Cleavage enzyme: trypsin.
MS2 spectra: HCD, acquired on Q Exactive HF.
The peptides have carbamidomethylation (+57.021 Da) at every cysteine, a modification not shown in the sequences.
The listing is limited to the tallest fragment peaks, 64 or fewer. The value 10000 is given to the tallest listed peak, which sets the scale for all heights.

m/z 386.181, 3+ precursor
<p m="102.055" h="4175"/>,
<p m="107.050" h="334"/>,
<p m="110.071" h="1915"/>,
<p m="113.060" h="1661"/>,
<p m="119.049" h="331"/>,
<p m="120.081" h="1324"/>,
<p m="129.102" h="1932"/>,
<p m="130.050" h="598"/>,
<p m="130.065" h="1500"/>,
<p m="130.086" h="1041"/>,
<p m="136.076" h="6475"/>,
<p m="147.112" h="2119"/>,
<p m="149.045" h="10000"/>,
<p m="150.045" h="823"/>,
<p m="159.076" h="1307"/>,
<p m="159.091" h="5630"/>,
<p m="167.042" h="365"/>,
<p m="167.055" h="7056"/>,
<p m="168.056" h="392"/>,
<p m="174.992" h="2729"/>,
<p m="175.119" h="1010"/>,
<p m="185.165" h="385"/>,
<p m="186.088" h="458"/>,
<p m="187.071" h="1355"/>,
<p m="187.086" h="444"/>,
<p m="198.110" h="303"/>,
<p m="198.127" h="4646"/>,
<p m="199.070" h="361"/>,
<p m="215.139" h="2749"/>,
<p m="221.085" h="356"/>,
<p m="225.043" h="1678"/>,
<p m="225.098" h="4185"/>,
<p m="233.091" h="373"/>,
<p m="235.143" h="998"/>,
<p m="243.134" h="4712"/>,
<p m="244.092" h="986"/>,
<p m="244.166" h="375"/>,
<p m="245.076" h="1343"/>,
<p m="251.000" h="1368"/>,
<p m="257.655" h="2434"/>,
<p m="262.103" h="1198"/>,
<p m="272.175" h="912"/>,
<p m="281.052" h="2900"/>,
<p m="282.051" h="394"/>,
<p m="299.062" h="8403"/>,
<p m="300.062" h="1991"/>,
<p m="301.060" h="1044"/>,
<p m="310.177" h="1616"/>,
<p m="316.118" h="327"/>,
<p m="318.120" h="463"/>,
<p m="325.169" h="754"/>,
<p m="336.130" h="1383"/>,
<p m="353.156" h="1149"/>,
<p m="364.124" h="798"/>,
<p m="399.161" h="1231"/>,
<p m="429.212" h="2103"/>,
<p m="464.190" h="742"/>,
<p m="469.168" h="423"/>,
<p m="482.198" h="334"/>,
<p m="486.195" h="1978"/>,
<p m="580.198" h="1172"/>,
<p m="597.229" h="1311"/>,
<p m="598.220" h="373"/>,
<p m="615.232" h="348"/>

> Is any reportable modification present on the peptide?
No reportable modification.

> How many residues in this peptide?
Residues: 9.

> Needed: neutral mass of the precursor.
In daltons, 1155.521, from (m/z − 1.00728) × 3.

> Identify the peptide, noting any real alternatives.
#1 IEWLESHQD | secure, 99%

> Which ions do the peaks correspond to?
{"Imm-E": 102.055, "Imm-H": 110.071, "Imm-W": 159.091, "a2": 215.139, "b2": 243.134, "y2-H2O": 244.092, "y2-NH3": 245.076, "y2": 262.103, "int(SHQ)": 353.156, "y3": 399.161, "b3": 429.212, "y4-NH3": 469.168, "int(ESHQ)": 482.198, "y4": 486.195, "y5-H2O": 597.229, "y5": 615.232}

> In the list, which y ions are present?
y2, y3, y4 and y5.

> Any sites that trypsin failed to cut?
None.